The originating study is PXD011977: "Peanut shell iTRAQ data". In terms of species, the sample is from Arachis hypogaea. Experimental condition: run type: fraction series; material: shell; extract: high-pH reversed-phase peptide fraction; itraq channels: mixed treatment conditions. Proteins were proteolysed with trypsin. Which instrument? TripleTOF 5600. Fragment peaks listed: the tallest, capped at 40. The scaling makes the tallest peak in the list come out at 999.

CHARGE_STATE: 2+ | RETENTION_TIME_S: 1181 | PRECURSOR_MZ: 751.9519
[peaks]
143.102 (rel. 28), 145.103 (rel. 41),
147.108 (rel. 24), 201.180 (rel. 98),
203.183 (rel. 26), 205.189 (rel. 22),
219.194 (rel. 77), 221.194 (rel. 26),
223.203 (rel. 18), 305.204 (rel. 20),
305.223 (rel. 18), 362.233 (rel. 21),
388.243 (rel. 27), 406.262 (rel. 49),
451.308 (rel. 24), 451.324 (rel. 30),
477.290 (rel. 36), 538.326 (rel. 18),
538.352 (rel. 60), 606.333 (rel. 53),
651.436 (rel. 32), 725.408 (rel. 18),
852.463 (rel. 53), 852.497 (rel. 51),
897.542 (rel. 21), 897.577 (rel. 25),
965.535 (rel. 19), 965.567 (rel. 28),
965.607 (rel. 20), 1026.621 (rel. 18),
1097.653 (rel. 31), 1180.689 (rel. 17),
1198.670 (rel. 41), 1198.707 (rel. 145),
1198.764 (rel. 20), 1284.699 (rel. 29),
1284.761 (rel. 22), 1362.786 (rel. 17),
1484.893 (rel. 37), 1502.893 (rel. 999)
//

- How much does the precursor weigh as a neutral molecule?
  Subtract 1.00728 from the m/z and multiply the result by 2: 1501.889 Da.

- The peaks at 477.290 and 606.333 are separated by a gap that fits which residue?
  Between the peaks lies a gap of 129.043, matching glutamate (E), for which the residue mass is 129.043.

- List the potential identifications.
  [iTRAQ8plex]-TAEFVISK[iTRAQ8plex]
Confidence: secure
Could also be: none

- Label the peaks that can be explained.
    406.26 b1
  451.32 y1
  477.29 b2
  538.35 y2
  606.33 b3
  651.44 y3
  852.46 b5
  897.58 y5
  965.57 b6
  1026.62 y6
  1097.65 y7

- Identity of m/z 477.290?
  You are looking at b2 at m/z 477.290, which corresponds to the first 2 residues (TA), charge 1+.

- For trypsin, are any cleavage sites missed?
  None.

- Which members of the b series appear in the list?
  b1, b2, b3, b5 and b6.